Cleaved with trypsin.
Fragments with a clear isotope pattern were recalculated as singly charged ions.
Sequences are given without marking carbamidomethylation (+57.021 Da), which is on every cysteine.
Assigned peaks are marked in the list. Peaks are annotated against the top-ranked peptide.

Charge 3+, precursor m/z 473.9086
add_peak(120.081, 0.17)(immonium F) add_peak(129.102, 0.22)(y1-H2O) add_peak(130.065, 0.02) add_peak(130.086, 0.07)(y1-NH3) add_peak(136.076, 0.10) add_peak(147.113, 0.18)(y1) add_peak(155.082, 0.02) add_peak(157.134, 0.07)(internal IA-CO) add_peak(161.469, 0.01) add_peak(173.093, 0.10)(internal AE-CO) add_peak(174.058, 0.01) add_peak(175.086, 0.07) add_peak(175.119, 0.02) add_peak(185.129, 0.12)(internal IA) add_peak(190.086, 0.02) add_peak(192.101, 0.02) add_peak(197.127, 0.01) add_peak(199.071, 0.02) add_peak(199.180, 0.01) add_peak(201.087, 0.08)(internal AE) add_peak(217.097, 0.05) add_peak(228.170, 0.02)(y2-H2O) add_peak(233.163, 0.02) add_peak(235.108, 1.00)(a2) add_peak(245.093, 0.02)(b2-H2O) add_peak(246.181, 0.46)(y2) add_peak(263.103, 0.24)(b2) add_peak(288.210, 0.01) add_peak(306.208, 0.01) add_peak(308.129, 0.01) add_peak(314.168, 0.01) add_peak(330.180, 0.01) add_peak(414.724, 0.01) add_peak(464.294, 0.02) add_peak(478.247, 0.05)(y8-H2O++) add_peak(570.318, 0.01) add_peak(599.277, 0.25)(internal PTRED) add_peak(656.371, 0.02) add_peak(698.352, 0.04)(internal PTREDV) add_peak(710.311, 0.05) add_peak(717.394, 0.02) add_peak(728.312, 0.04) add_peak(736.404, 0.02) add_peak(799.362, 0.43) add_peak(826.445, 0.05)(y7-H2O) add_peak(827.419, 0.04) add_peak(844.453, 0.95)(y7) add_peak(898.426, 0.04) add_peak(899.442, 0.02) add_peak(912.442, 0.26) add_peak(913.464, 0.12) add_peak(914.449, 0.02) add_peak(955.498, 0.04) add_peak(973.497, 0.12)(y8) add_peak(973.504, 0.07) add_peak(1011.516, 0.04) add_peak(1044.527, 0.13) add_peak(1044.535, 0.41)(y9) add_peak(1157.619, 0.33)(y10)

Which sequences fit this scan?
DFIAEPTREDVK
Certainty: very high, 99%

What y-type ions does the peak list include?
y1, y2, y7, y8, y9 and y10.

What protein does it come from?
Neutral ceramidase (LOC113497718, A0A7E5VXZ3, Trichoplusia ni), residues 411 to 422.